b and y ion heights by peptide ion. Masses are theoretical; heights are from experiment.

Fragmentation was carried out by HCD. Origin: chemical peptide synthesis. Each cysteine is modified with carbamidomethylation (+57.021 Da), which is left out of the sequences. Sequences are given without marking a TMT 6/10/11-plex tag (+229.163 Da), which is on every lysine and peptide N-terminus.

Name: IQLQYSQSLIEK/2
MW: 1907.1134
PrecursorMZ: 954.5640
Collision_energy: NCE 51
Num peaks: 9
343.254 94 b1
376.276 18 y1
471.313 100 b2
505.318 9 y2
584.397 22 b3
618.402 4 y3
712.456 18 b4
875.519 3 b5
962.551 2 b6

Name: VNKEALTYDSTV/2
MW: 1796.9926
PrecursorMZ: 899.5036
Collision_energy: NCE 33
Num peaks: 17
219.134 5 y2
306.166 1 y3
329.239 6 b1
443.282 2 b2
557.355 24 b6 2+
607.879 31 b7 2+
689.411 14 b8 2+
746.924 100 b9 2+
790.440 34 b10 2+
800.539 1 b3
840.964 20 b11 2+
929.582 3 b4
1000.619 4 b5
1113.703 5 b6
1214.751 3 b7
1469.769 2 y11
1492.841 2 b9

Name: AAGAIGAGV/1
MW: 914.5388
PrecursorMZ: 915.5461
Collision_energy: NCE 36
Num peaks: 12
175.108 2 y2
301.207 27 b1
303.166 2 y4
372.244 29 b2
416.250 3 y5
429.266 27 b3
500.303 100 b4
613.387 82 b5
615.346 3 y8
670.409 48 b6
741.446 48 b7
798.467 22 b8